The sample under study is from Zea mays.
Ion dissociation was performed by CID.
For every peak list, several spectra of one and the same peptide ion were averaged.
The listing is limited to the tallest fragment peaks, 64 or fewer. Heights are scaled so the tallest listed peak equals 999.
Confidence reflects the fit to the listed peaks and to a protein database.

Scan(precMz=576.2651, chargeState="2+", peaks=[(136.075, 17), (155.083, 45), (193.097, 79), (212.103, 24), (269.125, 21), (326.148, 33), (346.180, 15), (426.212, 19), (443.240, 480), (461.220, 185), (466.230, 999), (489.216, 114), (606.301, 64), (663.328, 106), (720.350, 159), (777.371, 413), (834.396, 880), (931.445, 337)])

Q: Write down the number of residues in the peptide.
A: It has 13 residues.

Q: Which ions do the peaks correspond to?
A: 136.075 immonium Y, 155.083 internal PG, 193.097 a2, 212.103 internal PGG, 269.125 internal PGGG, 326.148 internal PGGGG, 346.180 y4, 426.212 y5-NH3, 443.240 y5, 461.220 a6, 466.230 y11²⁺, 489.216 b6, 606.301 y6, 663.328 y7, 720.350 y8, 777.371 y9, 834.396 y10, 931.445 y11

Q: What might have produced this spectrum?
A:
#1 GYPGGGGYPGGGR: very high, 99%

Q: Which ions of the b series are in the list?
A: b6.

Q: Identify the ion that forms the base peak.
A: For m/z 466.230, the assignment is y11²⁺: the last 11 residues (PGGGGYPGGGR), charge 2+.

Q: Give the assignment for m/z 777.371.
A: What appears at m/z 777.371 is y9, namely the last 9 residues (GGGYPGGGR), charge 1+.

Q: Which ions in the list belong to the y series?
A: y4, y5, y6, y7, y8, y9, y10 and y11.